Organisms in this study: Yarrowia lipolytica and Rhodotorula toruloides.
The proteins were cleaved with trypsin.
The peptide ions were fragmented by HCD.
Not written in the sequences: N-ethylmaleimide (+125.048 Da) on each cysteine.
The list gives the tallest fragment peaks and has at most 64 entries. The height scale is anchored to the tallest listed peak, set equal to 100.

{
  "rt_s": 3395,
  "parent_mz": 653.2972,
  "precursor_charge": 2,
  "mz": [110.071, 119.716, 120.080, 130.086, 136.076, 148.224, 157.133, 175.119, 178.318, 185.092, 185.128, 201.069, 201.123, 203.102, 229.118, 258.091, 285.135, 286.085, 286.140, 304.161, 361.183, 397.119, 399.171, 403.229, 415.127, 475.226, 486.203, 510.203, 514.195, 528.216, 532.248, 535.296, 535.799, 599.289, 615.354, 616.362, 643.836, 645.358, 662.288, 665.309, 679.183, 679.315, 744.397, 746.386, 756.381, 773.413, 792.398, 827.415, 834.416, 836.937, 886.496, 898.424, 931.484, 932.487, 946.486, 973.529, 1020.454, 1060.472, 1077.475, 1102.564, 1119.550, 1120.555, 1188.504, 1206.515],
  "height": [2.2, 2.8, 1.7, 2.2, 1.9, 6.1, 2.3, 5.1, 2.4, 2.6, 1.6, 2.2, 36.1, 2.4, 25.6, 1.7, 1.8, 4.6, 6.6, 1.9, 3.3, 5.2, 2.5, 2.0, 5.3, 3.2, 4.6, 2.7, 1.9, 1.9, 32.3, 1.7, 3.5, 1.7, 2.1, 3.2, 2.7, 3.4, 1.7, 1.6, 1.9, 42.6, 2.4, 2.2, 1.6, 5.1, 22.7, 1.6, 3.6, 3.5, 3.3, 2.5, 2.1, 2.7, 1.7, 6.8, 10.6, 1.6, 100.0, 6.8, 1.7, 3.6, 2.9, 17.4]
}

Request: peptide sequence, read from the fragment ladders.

Converting the precursor at m/z 653.2972 (2+) to neutral mass gives 1304.580 Da.

The y-ion series, read from the C-terminus, with a start of 19.018 (water plus a proton):
y1 175.119: +156.101 = R
y2 304.161: +129.042 = E
y3 361.183: +57.022 = G
y4 475.226: +114.043 = N
y5 532.248: +57.022 = G
y6 679.315: +147.067 = F
y7 792.398: +113.083 = L/I
y8 1020.454: +228.056 = C(+125.05)
y9 1077.475: +57.021 = G
y10 1206.515: +129.040 = E
From the final y ion to the whole peptide (MH+): 99.07 = V

b ladder, read from the N-terminal end, beginning with a proton (1.007):
b2 229.118: +228.111 = a gap that fits D + L/I, or E + V, or M + P (order open)
b3 286.140: +57.022 = G
b4 514.195: +228.055 = C(+125.05)

Peptide: VEGCLFGNGER | calculated mass: 1304.582 Da. Telling L from I takes more than these masses.

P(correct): 99%
Explained peaks: 175.119 [y1]; 304.161 [y2]; 361.183 [y3]; 475.226 [y4]; 532.248 [y5]; 679.315 [y6]; 792.398 [y7]; 1020.454 [y8]; 1077.475 [y9]; 1206.515 [y10]; 229.118 [b2]; 286.140 [b3]; 514.195 [b4]; 662.288 [y6-NH3]; 1188.504 [y10-H2O]; 201.123 [a2]; 486.203 [a4]; 258.091 [internal GC-CO]; 286.085 [internal GC]; 397.119 [internal EGC-H2O]; 399.171 [internal GCL]; 415.127 [internal EGC]; 528.216 [internal EGCL]; 120.080 [immonium F]